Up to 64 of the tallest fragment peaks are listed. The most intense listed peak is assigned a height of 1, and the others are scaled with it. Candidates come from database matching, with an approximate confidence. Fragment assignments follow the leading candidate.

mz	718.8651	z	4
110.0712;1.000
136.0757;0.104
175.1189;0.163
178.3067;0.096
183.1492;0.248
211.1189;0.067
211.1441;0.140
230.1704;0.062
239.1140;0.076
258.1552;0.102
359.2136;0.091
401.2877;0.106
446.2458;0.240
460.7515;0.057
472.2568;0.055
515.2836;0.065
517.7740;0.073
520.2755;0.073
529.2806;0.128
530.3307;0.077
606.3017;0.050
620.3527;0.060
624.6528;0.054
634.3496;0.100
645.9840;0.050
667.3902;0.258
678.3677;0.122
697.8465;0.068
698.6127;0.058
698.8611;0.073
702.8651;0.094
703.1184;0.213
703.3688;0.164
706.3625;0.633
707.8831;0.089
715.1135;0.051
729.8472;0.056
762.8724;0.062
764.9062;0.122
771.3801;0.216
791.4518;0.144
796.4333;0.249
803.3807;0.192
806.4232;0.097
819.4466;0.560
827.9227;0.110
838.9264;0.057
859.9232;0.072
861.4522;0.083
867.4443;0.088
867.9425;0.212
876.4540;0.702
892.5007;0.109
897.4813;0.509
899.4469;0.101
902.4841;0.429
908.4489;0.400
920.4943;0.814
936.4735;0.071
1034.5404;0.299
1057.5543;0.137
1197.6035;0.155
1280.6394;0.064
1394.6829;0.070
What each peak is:
* 110.0712 = imm. H
* 136.0757 = imm. Y
* 175.1189 = y1
* 183.1492 = internal PI-CO
* 211.1189 = internal TH-CO
* 211.1441 = internal PI
* 230.1704 = whole tag
* 239.1140 = internal TH
* 359.2136 = b1
* 401.2877 = y3
* 446.2458 = b2
* 472.2568 = internal PIFN
* 517.7740 = y8++
* 520.2755 = b7-H2O++
* 529.2806 = b7++
* 530.3307 = y4
* 634.3496 = b9++
* 667.3902 = y5
* 678.3677 = a4
* 697.8465 = y11-CH4SO++
* 702.8651 = precursor-CH4SO++++
* 703.1184 = precursor-CH4SO++++ M+1
* 703.3688 = precursor-CH4SO++++ M+2
* 706.3625 = b4
* 707.8831 = b10++
* 729.8472 = y11++
* 764.9062 = b11++
* 771.3801 = y12-CH4SO++
* 791.4518 = a5
* 796.4333 = y6
* 803.3807 = y12++
* 819.4466 = b5
* 827.9227 = y13-CH4SO++
* 859.9232 = y13++
* 876.4540 = y14-CH4SO++
* 892.5007 = a6
* 897.4813 = y7
* 899.4469 = y14-H2O++
* 902.4841 = b6-H2O
* 908.4489 = y14++
* 920.4943 = b6
* 1034.5404 = y8
* 1057.5543 = b7
* 1197.6035 = y9
* 1280.6394 = y10-CH4SO
* 1394.6829 = y11-CH4SO
Proposed peptides:
#1 (tmt)-ESPYLTHPIFNM(ox)YHTEHELLR (confidence 99%)
PTMs: a TMT 6/10/11-plex tag on the N-terminus and oxidation on M12 | Backbone bonds with an ion: 18 of 20 | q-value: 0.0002 | Observed mass: 2871.431 Da

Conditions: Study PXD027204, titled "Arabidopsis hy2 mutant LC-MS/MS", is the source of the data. Sample from Arabidopsis thaliana. Sample conditions: strain: Col-4; material: seedlings; genotype: wild type; medium: half-strength Murashige and Skoog, 1% sucrose, agar; fraction: 5. The peptides result from digestion with trypsin. The instrument was Orbitrap Fusion Lumos, and the fragmentation method was HCD.